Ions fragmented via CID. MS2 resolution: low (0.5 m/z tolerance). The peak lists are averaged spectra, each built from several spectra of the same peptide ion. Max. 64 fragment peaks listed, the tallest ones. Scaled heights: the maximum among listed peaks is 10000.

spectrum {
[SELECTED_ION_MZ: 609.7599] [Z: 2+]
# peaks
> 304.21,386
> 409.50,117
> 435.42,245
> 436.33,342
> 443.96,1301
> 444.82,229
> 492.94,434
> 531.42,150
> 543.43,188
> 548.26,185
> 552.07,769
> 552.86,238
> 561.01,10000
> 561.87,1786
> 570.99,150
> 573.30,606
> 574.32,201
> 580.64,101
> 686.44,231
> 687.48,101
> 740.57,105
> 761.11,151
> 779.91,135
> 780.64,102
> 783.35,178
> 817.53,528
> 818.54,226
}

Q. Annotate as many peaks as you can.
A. {"y3+": 436.33, "y4+": 573.30, "y5+": 686.44, "y6+": 817.53, "y7++": 492.94, "b6+": 783.35, "y7-H3PO4++": 443.96, "b3-H3PO4+": 304.21, "b5-H3PO4+": 548.26, "parent-H3PO4++": 561.01, "y4+ isotope": 574.32, "y5+ isotope": 687.48, "y6+ isotope": 818.54}

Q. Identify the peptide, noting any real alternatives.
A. SFS[Phospho]MLHFNR - 95% / S[Phospho]FSMLHFNR - 5%

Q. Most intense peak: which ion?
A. The peak at m/z 561.01 is the ion parent-H3PO4++, which here means the whole peptide after loss of phosphoric acid.

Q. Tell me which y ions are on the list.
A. y3, y4, y5, y6 and y7.

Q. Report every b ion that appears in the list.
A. b6.

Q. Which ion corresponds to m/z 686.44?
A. Ion: y5+. m/z: 686.44. Corresponds to the last 5 residues (LHFNR), charge 1+.